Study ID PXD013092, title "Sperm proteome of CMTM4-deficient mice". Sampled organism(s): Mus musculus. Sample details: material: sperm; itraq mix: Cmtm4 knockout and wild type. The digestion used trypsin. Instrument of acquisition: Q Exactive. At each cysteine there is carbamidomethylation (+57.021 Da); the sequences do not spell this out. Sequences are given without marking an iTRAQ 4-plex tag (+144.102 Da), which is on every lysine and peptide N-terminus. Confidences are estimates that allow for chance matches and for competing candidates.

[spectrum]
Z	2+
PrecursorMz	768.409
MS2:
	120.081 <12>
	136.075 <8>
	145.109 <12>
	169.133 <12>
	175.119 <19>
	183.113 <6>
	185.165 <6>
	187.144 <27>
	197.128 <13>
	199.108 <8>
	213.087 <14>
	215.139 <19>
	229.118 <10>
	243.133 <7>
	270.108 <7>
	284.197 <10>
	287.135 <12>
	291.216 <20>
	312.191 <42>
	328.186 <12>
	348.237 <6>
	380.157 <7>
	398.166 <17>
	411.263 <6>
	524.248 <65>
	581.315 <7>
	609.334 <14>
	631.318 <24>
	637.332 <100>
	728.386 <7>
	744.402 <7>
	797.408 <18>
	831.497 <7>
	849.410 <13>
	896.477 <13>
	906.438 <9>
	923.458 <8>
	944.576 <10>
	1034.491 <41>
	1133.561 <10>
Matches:
- SYELPDGQVITIG, probability 99%
Modifications: only the fixed ones; Bonds covered: 6 of 12; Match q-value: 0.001; Termini: one end was not made by the enzyme; Residues the ladder does not order: S1-E3, P5-D6, I10-G13
Ions assigned:
  637.332 b4
  524.248 b3
  1034.491 b8
  398.166 internal PDGQ
  609.334 a4
  849.410 b6
  145.109 whole tag
  1133.561 b9
  906.438 b7
  136.075 imm Y
  270.108 internal PDG